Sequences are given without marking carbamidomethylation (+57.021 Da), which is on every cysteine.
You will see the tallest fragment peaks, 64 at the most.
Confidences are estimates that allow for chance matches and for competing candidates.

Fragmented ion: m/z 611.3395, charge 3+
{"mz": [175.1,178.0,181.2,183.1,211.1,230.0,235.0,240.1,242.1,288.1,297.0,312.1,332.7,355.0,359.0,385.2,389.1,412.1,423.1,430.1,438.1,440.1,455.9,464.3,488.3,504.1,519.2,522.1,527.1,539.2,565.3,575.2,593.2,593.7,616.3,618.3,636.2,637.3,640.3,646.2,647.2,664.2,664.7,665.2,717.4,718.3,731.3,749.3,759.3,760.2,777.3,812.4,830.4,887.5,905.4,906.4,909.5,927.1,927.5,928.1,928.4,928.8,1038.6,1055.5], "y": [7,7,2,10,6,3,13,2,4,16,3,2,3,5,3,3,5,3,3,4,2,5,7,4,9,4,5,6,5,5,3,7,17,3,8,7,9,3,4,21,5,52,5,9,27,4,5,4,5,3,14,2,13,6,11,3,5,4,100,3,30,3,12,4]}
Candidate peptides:
1) HPASEAAIQPLTQVTLR, probability 99%
Mods: none | Formula: C80H134N24O25 | Monoisotopic mass: 1830.9952 Da | Precursor error: +0.8 ppm | Matched intensity: 67% | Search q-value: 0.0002 | Measured neutral mass: 1830.997 Da
Fragment matches: 927.5 y8, 664.2 b7, 717.4 y6, 646.2 b7-H2O, 593.2 b6, 288.1 y2, 777.3 b8, 830.4 y7, 235.0 b2, 1038.6 y9-NH3, 905.4 b9, 488.3 y4, 636.2 a7, 616.3 y5, 175.1 y1, 575.2 b6-H2O, 522.1 b5, 909.5 y8-H2O, 647.2 b7-H2O 13C, 759.3 b8-H2O, 464.3 y8++, 1055.5 y9, 718.3 y6 13C, 906.4 b9 13C, 760.2 b8-H2O 13C

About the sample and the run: The protease used was trypsin. The fragmentation method was HCD. Low-resolution MS/MS; allow 0.5 m/z on fragment masses.